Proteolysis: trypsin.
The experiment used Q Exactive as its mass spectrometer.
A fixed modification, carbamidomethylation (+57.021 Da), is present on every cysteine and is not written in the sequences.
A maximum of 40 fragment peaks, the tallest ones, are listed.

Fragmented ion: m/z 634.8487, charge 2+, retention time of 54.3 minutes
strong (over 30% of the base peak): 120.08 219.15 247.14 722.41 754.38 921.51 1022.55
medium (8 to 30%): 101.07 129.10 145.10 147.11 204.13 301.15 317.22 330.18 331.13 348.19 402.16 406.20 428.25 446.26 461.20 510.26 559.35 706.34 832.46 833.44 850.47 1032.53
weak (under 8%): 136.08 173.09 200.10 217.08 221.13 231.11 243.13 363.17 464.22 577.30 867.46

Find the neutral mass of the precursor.
The m/z less the proton mass (1.00728), all multiplied by 2, is 1267.683 Da.

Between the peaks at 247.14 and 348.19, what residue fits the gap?
The difference is 101.05, which corresponds to threonine (T), residue mass 101.05.

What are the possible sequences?
VFTAQYLELGK (0.99)

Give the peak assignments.
101.07 (immonium Q), 120.08 (immonium F), 129.10 (y1-H2O), 136.08 (immonium Y), 145.10 (internal-TA-CO), 147.11 (y1), 173.09 (internal-TA), 200.10 (internal-AQ), 204.13 (y2), 219.15 (a2), 243.13 (internal-LE), 247.14 (b2), 301.15 (internal-TAQ), 317.22 (y3), 330.18 (b3-H2O), 348.19 (b3), 363.17 (internal-AQY), 406.20 (internal-YLE), 428.25 (y4-H2O), 446.26 (y4), 464.22 (internal-TAQY), 559.35 (y5), 722.41 (y6), 832.46 (y7-H2O), 833.44 (y7-NH3), 850.47 (y7), 921.51 (y8), 1022.55 (y9)
Likely interfering peptide: TDNAIPFSEFK/2 at m/z 634.81, with 217.08 (b2), 331.13 (b3), 402.16 (b4), 510.26 (y4), 754.38 (y6), 867.46 (y7)